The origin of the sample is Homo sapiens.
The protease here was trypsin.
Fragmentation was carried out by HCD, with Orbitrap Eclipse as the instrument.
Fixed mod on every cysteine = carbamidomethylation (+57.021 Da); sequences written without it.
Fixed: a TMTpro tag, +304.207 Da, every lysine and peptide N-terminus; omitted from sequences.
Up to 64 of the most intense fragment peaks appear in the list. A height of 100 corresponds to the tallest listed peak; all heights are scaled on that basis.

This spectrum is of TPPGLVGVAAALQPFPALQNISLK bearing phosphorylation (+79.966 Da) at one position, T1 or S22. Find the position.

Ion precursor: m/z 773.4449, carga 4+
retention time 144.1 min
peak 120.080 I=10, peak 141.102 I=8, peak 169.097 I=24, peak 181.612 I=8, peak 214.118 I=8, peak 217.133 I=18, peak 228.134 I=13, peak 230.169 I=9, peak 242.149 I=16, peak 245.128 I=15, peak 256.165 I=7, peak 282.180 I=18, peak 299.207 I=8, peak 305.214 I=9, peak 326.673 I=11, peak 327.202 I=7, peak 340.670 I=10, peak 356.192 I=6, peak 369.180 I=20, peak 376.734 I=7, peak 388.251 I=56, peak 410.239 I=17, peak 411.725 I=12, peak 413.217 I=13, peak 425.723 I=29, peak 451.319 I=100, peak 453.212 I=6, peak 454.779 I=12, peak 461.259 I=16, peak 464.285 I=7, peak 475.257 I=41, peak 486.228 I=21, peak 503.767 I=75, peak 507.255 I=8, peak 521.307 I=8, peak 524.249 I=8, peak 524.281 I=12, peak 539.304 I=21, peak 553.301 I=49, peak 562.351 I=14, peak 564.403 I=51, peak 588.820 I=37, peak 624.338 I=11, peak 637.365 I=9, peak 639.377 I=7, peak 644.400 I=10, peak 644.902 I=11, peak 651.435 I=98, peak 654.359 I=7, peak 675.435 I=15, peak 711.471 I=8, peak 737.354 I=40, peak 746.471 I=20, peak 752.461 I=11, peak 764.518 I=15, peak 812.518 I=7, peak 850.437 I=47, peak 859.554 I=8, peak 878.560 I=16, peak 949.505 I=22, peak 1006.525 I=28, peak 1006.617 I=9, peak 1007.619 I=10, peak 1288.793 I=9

Take y3 at 651.435, b4 at 737.354 and b5 at 850.437: this evidence fits T1 and not S22. Site = T1; peptide = T(+79.97)PPGLVGVAAALQPFPALQNISLK.

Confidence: 99%
Explained peaks:
m/z 451.32: y1
m/z 564.40: y2
m/z 651.44: y3
m/z 764.52: y4
m/z 878.56: y5
m/z 1006.62: y6
m/z 644.40: y9(2+)
m/z 486.23: b1
m/z 737.35: b4
m/z 850.44: b5
m/z 949.51: b6
m/z 1006.53: b7
m/z 639.38: b4-98
m/z 752.46: b5-98
m/z 1007.62: b8-98
m/z 214.12: internal AAA
m/z 228.13: internal GVA
m/z 242.15: internal VAA
m/z 256.17: internal VGV
m/z 282.18: internal PAL
m/z 327.20: internal GLVG
m/z 356.19: internal LQN
m/z 410.24: internal ALQP
m/z 413.22: internal PFPA
m/z 464.29: internal PPGLV
m/z 521.31: internal PPGLVG
m/z 524.28: internal PALQN
m/z 637.37: internal PALQNI
m/z 654.36: internal PFPALQ
m/z 120.08: immonium F
m/z 305.21: whole tag
m/z 644.90: y9(2+) M+1
Probable second peptide in the scan: GTVLALTENNFDDTIAEGITFIK [z=4] - b3 562.35, b4 675.44, y3 711.47, b5 746.47, y4 812.52, b6 859.55